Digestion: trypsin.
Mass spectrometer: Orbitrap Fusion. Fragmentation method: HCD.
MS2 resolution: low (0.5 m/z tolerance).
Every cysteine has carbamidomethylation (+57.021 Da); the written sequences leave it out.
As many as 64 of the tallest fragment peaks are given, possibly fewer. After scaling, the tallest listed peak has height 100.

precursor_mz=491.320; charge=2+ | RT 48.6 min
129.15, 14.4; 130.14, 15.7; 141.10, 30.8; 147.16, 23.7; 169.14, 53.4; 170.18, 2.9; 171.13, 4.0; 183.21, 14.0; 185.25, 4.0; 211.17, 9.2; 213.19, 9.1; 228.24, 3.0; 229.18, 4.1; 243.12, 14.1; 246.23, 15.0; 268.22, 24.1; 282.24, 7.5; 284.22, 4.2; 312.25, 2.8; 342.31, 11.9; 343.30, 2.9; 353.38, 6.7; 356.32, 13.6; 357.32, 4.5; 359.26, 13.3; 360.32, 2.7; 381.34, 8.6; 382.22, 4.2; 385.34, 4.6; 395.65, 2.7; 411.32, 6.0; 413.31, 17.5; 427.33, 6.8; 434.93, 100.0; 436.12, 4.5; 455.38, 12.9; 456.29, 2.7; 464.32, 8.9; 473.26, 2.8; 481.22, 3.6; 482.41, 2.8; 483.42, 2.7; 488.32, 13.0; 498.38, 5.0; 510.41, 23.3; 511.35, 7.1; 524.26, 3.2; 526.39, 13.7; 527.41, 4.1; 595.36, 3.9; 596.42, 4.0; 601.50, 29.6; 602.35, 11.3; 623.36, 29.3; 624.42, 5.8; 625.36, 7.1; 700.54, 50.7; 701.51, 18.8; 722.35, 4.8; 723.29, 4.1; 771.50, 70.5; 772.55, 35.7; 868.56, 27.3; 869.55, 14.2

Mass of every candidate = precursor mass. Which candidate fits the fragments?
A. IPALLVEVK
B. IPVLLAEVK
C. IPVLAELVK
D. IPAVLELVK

Best fit: D
Matched b and y ions: 9 for A, 6 for B, 9 for C and 13 for D.

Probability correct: 0.99
Peak annotations:
129.15	y1-H2O
130.14	y1-NH3
147.16	y1
183.21	a2
211.17	b2
228.24	y2-H2O
229.18	y2-NH3
246.23	y2
282.24	b3
359.26	y3
360.32	y3 isotope
381.34	b4
434.93	y8++
488.32	y4
595.36	a6
601.50	y5
602.35	y5 isotope
623.36	b6
624.42	b6 isotope
700.54	y6
701.51	y6 isotope
771.50	y7
772.55	y7 isotope
868.56	y8
869.55	y8 isotope